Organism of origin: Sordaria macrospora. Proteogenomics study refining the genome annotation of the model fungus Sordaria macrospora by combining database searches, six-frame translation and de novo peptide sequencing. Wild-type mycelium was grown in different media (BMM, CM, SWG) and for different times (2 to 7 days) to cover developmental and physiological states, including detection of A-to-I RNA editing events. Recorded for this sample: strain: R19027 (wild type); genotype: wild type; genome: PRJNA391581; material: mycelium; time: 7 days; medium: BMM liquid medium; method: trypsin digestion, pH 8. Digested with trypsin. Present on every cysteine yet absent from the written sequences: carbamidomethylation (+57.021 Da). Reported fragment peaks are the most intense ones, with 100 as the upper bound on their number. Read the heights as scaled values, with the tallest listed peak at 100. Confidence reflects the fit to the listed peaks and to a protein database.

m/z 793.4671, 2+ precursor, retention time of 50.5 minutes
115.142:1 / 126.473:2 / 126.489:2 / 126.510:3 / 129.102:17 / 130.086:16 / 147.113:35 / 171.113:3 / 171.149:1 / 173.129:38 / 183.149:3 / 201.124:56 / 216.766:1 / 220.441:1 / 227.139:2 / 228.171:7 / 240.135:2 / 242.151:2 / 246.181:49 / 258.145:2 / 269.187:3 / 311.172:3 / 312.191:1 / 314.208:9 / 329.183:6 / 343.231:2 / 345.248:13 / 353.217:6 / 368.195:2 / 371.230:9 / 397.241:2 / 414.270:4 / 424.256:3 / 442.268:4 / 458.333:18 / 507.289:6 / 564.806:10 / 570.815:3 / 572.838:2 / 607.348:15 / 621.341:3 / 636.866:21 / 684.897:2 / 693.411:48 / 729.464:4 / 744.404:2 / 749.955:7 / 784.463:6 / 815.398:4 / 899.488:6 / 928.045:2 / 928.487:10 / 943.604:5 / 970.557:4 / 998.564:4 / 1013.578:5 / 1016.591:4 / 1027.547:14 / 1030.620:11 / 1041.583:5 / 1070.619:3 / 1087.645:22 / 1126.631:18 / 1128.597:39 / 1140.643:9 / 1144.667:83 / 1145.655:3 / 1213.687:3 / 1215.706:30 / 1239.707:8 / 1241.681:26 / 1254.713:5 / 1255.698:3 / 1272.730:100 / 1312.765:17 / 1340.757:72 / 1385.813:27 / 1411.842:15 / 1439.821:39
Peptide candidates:
1. SLIGAGGSTIRDIVVK [confident]
Modifications: none; Chemical formula: C69H124N20O22; Precursor mass error: -0.2 ppm; Bond coverage: 14 of 15; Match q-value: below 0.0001; Protein: K Homology domain-containing protein (SMACR_06322, A0A8S9A2Y0); Organism: Sordaria macrospora; Measured neutral mass: 1584.920 Da; Residues the ladder does not order: T9-I10
Assignments: 1272.73 [y13], 1144.67 [y11], 1340.76 [b14], 201.12 [b2], 246.18 [y2], 693.41 [y14²⁺], 1128.60 [b12], 1439.82 [b15], 173.13 [a2], 147.11 [y1], 1215.71 [y12], 1385.81 [y14], 1241.68 [b13], 1087.65 [y10], 636.87 [y13²⁺], 458.33 [y4], 129.10 [y1-H2O], 1312.77 [a14], 130.09 [y1-NH3], 345.25 [y3], 1030.62 [y9], 564.81 [b12²⁺], 314.21 [b3], 371.23 [b4], 749.96 [y15²⁺], 228.17 [y2-H2O], 353.22 [b4-H2O], 784.46 [prec-H2O²⁺], 507.29 [b11²⁺], 1254.71 [y13-H2O], 1013.58 [b11], 943.60 [y8], 729.46 [y6], 414.27 [a5], 442.27 [b5], 621.34 [b13²⁺], 171.11 [internal IG], 424.26 [b5-H2O], 1070.62 [y10-NH3], 1255.70 [y13-NH3], 1213.69 [a13], 572.84 [y11²⁺], 684.90 [y14-NH3²⁺], 343.23 [a4], 242.15 [internal IGA]